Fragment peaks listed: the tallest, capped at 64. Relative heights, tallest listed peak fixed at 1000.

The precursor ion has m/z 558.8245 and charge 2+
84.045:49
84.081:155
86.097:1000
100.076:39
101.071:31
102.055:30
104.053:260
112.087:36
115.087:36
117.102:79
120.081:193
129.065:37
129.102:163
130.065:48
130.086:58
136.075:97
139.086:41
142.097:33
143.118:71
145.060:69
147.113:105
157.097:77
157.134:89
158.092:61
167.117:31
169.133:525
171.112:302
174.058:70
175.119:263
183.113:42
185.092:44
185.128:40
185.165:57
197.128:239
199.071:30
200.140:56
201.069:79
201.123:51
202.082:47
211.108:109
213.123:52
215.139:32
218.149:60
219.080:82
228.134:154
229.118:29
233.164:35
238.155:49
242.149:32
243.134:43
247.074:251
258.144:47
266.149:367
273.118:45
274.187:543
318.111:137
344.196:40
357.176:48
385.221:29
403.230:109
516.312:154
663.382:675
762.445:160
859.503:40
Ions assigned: 86.097 -> immonium L/I, 663.382 -> y5, 274.187 -> y2, 169.133 -> internal-PV-28, 171.112 -> b2, 175.119 -> y1, 197.128 -> internal-PV, 120.081 -> immonium F, 762.445 -> y6, 516.312 -> y4, 211.108 -> internal-EV-18, 403.230 -> y3, 157.097 -> internal-SP-28, 143.118 -> a2, 145.060 -> internal-GS, 158.092 -> y1-17, 201.123 -> internal-EV-28, 84.045 -> immonium E-18, 258.144 -> b3, 185.092 -> internal-SP, 243.134 -> internal-IE, 859.503 -> y7, 344.196 -> internal-PVF, 112.087 -> immonium R-17, 215.139 -> internal-IE-28, 102.055 -> immonium E, 385.221 -> y3-18, 229.118 -> internal-EV
Ranking:
- LGSPVFIEVR	99%
Calculated mass: 1115.6339 Da; Backbone bonds with an ion: 8 of 9; Protein match: Uncharacterized protein (BG04_4575, A0A0B6APM4); Location: 152-161; Observed mass: 1115.634 Da; Order not fixed by the main ion series: L1-G2

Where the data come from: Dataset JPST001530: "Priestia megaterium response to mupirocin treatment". Organism of origin: Priestia megaterium NBRC 15308 = ATCC 14581. The study examines the expression of two isoleucyl-tRNA synthetase genes (ileS1, constitutive; ileS2, stress-induced and conferring mupirocin resistance) in Priestia megaterium. Cells were grown under control conditions and with mupirocin, and their proteomes were analysed. Sample conditions: strain: NBRC 15308 (ATCC 14581). The protein sample was treated with trypsin for digestion. The instrument used was Q Exactive.